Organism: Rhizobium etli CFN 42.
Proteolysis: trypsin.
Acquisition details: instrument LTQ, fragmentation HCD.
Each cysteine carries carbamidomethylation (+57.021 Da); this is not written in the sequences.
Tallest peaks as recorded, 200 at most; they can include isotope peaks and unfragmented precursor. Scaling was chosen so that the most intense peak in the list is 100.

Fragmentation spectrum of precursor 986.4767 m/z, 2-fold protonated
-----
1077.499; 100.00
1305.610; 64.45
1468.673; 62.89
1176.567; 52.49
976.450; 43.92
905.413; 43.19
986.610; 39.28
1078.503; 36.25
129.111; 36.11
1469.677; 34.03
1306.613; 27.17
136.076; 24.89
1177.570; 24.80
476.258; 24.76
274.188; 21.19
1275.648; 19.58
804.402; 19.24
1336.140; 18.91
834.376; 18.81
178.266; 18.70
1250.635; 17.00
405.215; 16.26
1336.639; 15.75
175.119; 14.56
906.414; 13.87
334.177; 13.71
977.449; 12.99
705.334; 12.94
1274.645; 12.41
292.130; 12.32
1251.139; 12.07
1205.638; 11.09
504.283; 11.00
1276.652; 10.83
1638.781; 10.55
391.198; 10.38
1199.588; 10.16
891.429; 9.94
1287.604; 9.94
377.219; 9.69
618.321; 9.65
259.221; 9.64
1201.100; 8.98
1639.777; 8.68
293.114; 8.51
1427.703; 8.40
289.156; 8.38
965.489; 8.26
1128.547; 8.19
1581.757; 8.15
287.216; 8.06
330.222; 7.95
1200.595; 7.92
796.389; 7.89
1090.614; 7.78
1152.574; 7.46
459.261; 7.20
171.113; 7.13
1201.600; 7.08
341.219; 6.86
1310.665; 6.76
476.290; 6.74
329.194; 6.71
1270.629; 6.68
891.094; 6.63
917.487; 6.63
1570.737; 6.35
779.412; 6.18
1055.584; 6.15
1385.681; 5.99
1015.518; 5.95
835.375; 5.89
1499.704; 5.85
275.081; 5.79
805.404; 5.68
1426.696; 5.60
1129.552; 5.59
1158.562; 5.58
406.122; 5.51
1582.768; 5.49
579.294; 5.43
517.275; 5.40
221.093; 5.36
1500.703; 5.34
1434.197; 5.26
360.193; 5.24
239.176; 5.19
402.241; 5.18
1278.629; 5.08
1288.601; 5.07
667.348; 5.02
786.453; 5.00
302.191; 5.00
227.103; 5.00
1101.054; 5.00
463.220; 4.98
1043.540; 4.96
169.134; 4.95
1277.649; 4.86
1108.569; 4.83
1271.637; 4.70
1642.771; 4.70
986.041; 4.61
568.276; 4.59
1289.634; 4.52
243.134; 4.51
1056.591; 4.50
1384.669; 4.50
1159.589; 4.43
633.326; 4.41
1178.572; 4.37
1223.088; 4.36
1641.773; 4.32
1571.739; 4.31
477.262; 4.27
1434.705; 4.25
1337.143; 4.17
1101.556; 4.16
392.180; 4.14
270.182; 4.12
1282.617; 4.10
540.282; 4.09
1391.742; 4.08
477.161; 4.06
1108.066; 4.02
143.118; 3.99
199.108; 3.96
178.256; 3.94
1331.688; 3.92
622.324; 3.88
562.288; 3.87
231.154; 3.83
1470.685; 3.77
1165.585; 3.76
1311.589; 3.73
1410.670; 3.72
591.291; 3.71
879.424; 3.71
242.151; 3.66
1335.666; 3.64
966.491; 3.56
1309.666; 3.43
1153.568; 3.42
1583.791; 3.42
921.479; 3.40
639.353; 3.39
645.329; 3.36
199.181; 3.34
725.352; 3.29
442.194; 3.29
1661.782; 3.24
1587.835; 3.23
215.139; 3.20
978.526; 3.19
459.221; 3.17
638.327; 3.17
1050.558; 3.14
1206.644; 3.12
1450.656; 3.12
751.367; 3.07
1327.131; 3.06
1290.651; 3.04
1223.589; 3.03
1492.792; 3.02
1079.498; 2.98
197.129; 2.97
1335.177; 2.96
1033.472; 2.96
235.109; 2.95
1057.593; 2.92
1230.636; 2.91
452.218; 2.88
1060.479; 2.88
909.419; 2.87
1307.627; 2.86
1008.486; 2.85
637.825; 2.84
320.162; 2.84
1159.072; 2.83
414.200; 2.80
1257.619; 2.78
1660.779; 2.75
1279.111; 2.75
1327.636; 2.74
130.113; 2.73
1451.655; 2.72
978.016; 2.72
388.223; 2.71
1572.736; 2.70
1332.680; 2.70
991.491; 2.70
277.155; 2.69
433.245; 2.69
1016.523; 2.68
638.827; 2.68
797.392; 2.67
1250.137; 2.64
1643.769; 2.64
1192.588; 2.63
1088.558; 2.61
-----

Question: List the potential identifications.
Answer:
#1 VAYGLYEVTAAENDFGPR, high

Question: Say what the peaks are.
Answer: immonium Y = 136.076, a2 = 143.118, b2 = 171.113, y1 = 175.119, int(YG) = 221.093, int(AY) = 235.109, int(LY) = 277.155, int(AYG) = 292.130, int(YE) = 293.114, y3 = 329.194, b3 = 334.177, b4 = 391.198, int(YEV) = 392.180, int(AYGL) = 405.215, int(GLYE) = 463.220, y4 = 476.258, a5 = 476.290, y4+i = 477.262, b5 = 504.283, y5 = 591.291, a6 = 639.353, b6 = 667.348, y6 = 705.334, b7 = 796.389, b7+i = 797.392, y7 = 834.376, y7+i = 835.375, y8 = 905.413, y8+i = 906.414, y9 = 976.450, y9+i = 977.449, y10-NH3 = 1060.479, y10 = 1077.499, y10+i = 1078.503, y10+2i = 1079.498, y11-H2O = 1158.562, y11 = 1176.567, y11+i = 1177.570, y11+2i = 1178.572, y12-H2O = 1287.604, y12-H2O+i = 1288.601, y12 = 1305.610, y12+i = 1306.613, y12+2i = 1307.627, y13-H2O = 1450.656, y13-H2O+i = 1451.655, y13 = 1468.673, y13+i = 1469.677, y13+2i = 1470.685, y14 = 1581.757, y14+i = 1582.768, y15 = 1638.781, y15+i = 1639.777

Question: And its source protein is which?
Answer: Isoleucine--tRNA ligase (ileS, Q2KBZ3), residues 264 to 281.

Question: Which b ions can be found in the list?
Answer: b2, b3, b4, b5, b6 and b7.

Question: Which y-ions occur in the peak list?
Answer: y1, y3, y4, y5, y6, y7, y8, y9, y10, y11, y12, y13, y14 and y15.